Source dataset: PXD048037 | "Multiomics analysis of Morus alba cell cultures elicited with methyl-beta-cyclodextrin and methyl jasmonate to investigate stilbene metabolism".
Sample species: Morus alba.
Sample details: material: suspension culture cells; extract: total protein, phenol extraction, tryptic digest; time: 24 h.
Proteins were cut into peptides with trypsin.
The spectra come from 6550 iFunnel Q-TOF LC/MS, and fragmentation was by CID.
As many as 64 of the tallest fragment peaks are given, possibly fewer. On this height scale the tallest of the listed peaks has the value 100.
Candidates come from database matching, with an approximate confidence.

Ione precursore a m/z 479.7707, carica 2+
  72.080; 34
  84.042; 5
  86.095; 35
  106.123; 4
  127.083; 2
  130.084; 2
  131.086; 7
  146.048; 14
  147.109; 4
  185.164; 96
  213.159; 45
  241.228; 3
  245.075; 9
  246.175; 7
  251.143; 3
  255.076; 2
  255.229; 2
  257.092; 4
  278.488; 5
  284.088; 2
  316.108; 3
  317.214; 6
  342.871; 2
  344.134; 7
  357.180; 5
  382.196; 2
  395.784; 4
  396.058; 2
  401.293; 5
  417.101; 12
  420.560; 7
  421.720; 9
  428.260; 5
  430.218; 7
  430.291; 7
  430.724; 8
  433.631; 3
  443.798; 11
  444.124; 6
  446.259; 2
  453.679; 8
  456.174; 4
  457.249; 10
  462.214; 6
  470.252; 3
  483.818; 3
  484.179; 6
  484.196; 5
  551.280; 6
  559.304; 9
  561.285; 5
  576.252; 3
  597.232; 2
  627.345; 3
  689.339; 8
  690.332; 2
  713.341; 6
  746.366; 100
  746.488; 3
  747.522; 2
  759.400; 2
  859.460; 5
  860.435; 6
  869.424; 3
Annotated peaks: 72.080: imm(V), 86.095: imm(L/I), 130.084: y1-NH3, 185.164: a2, 213.159: b2, 245.075: int. DE, 317.214: y3, 421.720: y8-NH3²⁺, 446.259: y4, 561.285: y5, 689.339: y6, 713.341: b7, 746.366: y7, 859.460: y8
Interpretation: VIGQDEAVK
Reliability: strong, 90%
Mods: none | Elemental formula: C41H71N11O15 | Calculated monoisotopic mass: 957.5131 Da | Precursor mass error: +14.3 ppm | Explained intensity: 60% | Bonds covered: 7 of 8 | Source protein: Chaperone protein ClpC (L484_005193, W9RJJ7) | Precursor neutral mass: 957.527 Da